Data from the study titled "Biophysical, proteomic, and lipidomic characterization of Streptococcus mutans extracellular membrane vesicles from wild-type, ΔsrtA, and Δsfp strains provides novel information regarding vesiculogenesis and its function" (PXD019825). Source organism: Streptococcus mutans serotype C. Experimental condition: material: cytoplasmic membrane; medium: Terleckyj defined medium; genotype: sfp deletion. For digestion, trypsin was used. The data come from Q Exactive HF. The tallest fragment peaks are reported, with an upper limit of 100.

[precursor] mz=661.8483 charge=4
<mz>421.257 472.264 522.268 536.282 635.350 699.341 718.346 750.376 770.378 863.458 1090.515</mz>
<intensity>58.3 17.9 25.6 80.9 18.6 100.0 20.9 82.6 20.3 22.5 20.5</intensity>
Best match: N(deam)GIHVIDLQQTVKLADQAYDFVR, 85% or anything else, 15%
PTMs: deamidation on N1; Molecular formula: C118H186N32O37; Theoretical neutral mass: 2643.3657 Da; Backbone bonds with an ion: 8 of 22; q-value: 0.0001; Protein: Small ribosomal subunit protein uS2 (rpsB, Q8DS11); Protein's organism: Streptococcus mutans; Measured neutral mass: 2643.364 Da
Peak assignments: 699.341: y(5) | 750.376: b(7) | 536.282: y(4) | 421.257: y(3) | 522.268: b(5) | 863.458: b(8) | 770.378: y(6) | 635.350: b(6)